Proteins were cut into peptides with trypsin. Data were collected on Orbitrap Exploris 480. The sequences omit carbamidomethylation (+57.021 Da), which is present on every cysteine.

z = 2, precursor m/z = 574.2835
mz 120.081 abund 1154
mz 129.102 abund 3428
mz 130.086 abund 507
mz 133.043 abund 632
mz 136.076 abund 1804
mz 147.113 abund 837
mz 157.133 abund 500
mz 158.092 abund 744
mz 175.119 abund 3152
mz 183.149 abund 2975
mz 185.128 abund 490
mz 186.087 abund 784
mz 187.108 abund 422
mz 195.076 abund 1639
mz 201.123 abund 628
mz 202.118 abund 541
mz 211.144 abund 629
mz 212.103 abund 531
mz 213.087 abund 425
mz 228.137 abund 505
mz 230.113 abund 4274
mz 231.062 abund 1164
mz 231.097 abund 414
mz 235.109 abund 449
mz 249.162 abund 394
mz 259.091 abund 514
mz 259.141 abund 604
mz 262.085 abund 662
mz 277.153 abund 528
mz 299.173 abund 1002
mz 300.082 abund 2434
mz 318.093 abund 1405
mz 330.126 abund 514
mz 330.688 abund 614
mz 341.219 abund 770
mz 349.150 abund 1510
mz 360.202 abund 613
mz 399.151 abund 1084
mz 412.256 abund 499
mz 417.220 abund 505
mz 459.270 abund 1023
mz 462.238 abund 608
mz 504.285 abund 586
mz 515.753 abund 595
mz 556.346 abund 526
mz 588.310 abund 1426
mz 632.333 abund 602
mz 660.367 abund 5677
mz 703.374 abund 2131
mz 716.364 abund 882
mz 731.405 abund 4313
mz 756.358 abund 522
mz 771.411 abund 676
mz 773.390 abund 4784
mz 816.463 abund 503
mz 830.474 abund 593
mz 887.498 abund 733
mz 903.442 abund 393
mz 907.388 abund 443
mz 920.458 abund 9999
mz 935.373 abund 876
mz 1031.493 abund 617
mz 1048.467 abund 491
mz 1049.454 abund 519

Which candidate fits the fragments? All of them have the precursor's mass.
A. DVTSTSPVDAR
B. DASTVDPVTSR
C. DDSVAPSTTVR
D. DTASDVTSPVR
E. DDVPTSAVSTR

Candidate C: DDSVAPSTTVR. b and y ions matched: 1 for A, 1 for B, 7 for C, 1 for D and 3 for E.

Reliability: very strong
Fragment annotation:
ion	m/z
y(1)	175.119
y(6)	660.367
y(6)(2+)	330.688
y(7)	731.405
y(8)	830.474
b(2)	231.062
b(3)	318.093
y(1)-17	158.092
b(3)-18	300.082
b(4)-18	399.151